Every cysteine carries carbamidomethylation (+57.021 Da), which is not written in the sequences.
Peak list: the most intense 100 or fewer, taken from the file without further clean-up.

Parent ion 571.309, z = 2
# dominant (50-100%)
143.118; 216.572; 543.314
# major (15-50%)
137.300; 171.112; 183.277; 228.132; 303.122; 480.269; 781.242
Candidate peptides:
1. VAGLEEPGIEK | 80%
Measured neutral mass: 1140.603 Da
Fragment matches:
a2	143.118
y5	543.314
b3	228.132
b2	171.112

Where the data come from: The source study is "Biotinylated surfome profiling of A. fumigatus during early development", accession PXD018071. Sample origin: Aspergillus fumigatus CEA10. Conditions of this sample: strain: CEA10; extract: SDS buffer extract. Enzymatic digestion was performed using trypsin. Tandem mass spectra were obtained on Q Exactive HF.